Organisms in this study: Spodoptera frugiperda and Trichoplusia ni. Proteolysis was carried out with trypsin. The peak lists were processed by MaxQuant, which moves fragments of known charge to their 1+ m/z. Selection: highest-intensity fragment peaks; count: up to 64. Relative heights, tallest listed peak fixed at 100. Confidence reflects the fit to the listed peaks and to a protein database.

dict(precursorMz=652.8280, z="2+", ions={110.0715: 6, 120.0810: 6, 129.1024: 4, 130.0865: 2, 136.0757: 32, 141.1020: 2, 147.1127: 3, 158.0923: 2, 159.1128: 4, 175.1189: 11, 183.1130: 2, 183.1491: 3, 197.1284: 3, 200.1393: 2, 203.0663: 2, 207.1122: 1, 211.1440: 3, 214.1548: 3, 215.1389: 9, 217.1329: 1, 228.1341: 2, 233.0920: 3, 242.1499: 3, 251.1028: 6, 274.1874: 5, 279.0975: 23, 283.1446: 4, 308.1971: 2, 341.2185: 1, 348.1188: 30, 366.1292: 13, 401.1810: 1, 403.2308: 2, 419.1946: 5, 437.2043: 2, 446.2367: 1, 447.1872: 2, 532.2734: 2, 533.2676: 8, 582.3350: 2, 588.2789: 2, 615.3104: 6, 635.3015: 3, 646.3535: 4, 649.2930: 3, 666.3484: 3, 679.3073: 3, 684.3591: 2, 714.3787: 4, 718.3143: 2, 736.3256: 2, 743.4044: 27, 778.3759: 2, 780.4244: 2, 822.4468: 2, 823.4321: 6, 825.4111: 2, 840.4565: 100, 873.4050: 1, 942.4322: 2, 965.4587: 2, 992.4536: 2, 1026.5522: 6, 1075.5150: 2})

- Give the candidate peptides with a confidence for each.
  YDSVPPLSAAER - near certain, 99%

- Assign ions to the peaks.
  y1 at 175.12, y4 at 446.24, y5 at 533.27, y6 at 646.35, y7 at 743.40, y8 at 840.46, y10 at 1026.55, b2 at 279.10, b3 at 366.13, y1-NH3 at 158.09, y8-H2O at 822.45, y8-NH3 at 823.43, b3-H2O at 348.12, b4-H2O at 447.19, a2 at 251.10, internal PL-CO at 183.15, internal VP at 197.13, internal DS at 203.07, internal PL at 211.14, internal PPL at 308.20, imm. Y at 136.08

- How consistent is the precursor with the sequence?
  Referenced to the computed m/z of 652.8277, the error is +0.5 ppm.

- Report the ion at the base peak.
  The signal at m/z 840.4565 corresponds to y8, namely the last 8 residues (PPLSAAER), charge 1+.